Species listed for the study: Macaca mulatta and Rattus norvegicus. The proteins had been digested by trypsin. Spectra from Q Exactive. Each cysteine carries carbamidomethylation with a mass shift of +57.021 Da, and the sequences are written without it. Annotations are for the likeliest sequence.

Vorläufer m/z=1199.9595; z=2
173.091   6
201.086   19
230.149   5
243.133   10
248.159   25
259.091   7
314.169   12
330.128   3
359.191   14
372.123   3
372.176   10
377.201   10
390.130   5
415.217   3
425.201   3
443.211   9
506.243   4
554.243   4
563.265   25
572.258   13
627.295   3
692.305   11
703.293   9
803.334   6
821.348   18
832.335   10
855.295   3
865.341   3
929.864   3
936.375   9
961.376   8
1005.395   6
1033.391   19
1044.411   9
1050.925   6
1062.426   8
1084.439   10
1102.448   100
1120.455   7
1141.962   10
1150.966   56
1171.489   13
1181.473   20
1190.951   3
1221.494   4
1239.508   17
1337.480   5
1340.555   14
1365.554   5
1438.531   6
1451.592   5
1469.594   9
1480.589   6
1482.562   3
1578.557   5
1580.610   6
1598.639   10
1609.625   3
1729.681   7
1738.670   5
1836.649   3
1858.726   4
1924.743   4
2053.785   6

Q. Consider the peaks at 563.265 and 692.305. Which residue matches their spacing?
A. Here the gap is 129.040, a match for glutamate (E) with its residue mass of 129.043.

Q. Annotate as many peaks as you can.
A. a2 = 173.091 | b2 = 201.086 | y2-H2O = 230.149 | int. EL = 243.133 | y2 = 248.159 | int. EE = 259.091 | b3 = 314.169 | y3-H2O = 359.191 | int. EEM-H2O = 372.123 | int. ELE = 372.176 | y3 = 377.201 | int. EEM = 390.130 | a4 = 415.217 | b4-H2O = 425.201 | b4 = 443.211 | y4 = 506.243 | b5-H2O = 554.243 | y5 = 563.265 | b5 = 572.258 | y6 = 692.305 | b6 = 703.293 | y7-H2O = 803.334 | y7 = 821.348 | b7 = 832.335 | y15-H3PO4++ = 865.341 | y16-H3PO4++ = 929.864 | y8 = 936.375 | b8 = 961.376 | y9-H3PO4 = 1005.395 | b9-H2O = 1044.411 | y18-H3PO4++ = 1050.925 | b9 = 1062.426 | y10-H3PO4 = 1102.448 | parent-H3PO4++ = 1150.966 | b10-H2O = 1181.473 | parent-H2O++ = 1190.951 | y11-H3PO4 = 1239.508 | y11 = 1337.480 | y12-H3PO4 = 1340.555 | b12-H3PO4 = 1365.554 | y12 = 1438.531 | y13-H3PO4 = 1469.594 | b13-H3PO4 = 1480.589 | b13 = 1578.557 | y14-H3PO4 = 1598.639 | b14-H3PO4 = 1609.625 | y15-H3PO4 = 1729.681 | b15-H3PO4 = 1738.670 | b15 = 1836.649 | y16-H3PO4 = 1858.726 | b17-H3PO4 = 1924.743 | b18-H3PO4 = 2053.785

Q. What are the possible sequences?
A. AELEEMEETHPS[Phospho]DEEGEETK (secure)

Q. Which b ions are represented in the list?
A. b2, b3, b4, b5, b6, b7, b8, b9, b13 and b15.

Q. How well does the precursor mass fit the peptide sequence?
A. +0.1 ppm, based on a calculated m/z of 1199.9594.

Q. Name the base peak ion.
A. The ion observed at m/z 1102.448 is y10-H3PO4. It represents the last 10 residues (PSDEEGEETK), charge 1+ after loss of phosphoric acid.

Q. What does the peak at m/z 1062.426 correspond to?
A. The identity of the m/z 1062.426 peak is b9: the first 9 residues (AELEEMEET), charge 1+.